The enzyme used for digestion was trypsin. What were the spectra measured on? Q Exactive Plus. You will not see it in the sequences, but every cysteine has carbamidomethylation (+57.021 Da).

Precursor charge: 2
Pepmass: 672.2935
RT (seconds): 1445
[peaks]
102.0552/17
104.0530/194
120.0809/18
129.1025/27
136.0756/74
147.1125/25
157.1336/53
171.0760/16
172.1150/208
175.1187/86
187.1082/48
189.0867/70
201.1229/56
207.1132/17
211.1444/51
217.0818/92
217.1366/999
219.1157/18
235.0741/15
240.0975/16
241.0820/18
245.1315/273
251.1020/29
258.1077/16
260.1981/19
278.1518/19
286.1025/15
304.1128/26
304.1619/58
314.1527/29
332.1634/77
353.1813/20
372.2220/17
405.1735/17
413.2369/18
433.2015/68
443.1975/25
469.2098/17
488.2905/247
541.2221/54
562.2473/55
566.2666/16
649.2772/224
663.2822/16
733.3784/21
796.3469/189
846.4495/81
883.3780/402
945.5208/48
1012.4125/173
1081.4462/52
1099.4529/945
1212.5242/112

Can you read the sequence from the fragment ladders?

The precursor is at m/z 672.2935, its charge is 2+, and its neutral mass is 1342.572 Da.

y series from the C-terminal end, starting value H2O + H+ (19.018):
y1 175.1187: +156.1009 = R
y2 304.1619: +129.0432 = E
y3 433.2015: +129.0396 = E
y4 562.2473: +129.0458 = E
y5 649.2772: +87.0299 = S
y6 796.3469: +147.0697 = F
y7 883.3780: +87.0311 = S
y8 1012.4125: +129.0345 = E
y9 1099.4529: +87.0404 = S
Gap between the last y ion and the whole peptide (MH+): 244.13 = a mass that would fit F + P, or L/I + M

Start at 1.007 (a proton) and follow the b series from the N-terminus:
b2 245.1315: +244.1242 = a mass that would fit F + P, or L/I + M
b3 332.1634: +87.0319 = S

What the steps support is {244.1242}SESFSEEER; they leave the rest open.

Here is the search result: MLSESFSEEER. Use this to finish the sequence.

Gap 244.1242 -> ML (244.125)
Calculated mass 1342.571 Da; observed 1342.572 Da.

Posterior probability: 99%
Labelled peaks: imm. E 102.0552, imm. M 104.0530, imm. F 120.0809, y1 175.1187, int SE-CO 189.0867, int LS 201.1229, int SE 217.0818, a2 217.1366, b2 245.1315, int SES-H2O 286.1025, int SES 304.1128, y2 304.1619, b3-H2O 314.1527, b3 332.1634, y3 433.2015, b4-H2O 443.1975, y9-H2O++ 541.2221, y4 562.2473, y5 649.2772, precursor-H2O++ 663.2822, y6 796.3469, y7 883.3780, y8 1012.4125, y9-H2O 1081.4462, y9 1099.4529